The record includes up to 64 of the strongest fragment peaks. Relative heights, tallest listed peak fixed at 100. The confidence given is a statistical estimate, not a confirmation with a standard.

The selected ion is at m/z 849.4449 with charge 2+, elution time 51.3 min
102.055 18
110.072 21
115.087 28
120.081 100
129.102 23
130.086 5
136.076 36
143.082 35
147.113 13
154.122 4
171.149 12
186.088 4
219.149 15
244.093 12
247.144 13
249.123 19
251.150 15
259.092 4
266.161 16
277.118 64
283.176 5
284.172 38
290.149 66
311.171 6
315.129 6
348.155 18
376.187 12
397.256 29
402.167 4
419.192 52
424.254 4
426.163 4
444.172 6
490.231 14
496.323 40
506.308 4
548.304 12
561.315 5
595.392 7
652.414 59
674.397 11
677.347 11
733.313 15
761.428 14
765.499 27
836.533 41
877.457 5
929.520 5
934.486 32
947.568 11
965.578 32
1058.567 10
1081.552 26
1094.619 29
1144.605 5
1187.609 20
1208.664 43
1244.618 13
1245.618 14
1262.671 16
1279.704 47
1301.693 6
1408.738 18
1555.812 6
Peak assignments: y1 +K (147.113); y2 +H (284.172); y3 +L (397.256); y4 +V (496.323); y5 +V (595.392); y6 +G (652.414); y7 +L (765.499); y8 +A (836.533); y9 +E (965.578); y10 +E (1094.619); y11 +N (1208.664); y12 +A (1279.704); y13 +E (1408.738); y14 +F (1555.812); b1 +(carb)-V (143.082); b2 +F (290.149); b3 +E (419.192); b4 +A (490.231); b6 +NE (733.313); y1-H2O (129.102); y1-NH3 (130.086); y2-H2O (266.161); y9-H2O (947.568); y12-NH3 (1262.671); a1 (115.087); int AN (186.088); int NE (244.093); int FE-CO (249.123); int LH (251.150); int EE (259.092); int FE (277.118); int EAN (315.129); int FEA (348.155); int EANE (444.172); imm E (102.055); imm H (110.072); imm F (120.081)
First choice: (carb)-VFEANEEALGVVLHK [0.90]
Modifications: carbamylation on the N-terminus
Formula: C76H120N20O24
Monoisotopic mass: 1696.8784 Da
Error: -1.9 ppm
Explained intensity: 76%
Bonds covered: 14 of 14
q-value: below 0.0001
From protein: Mitochondrial import inner membrane translocase subunit TIM44 (Timm44, O35857)
Taxon: Mus musculus
Measured neutral mass: 1696.875 Da
Stretches of unproven order: none

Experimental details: Sample origin: Mus musculus. Recorded for this sample: strain: NIH3T3; material: cell lysate; extract: biotinylated 20(S)-hydroxycholesterol probe pulldown. Digestion of the proteins employed trypsin. Fragmentation mode: HCD.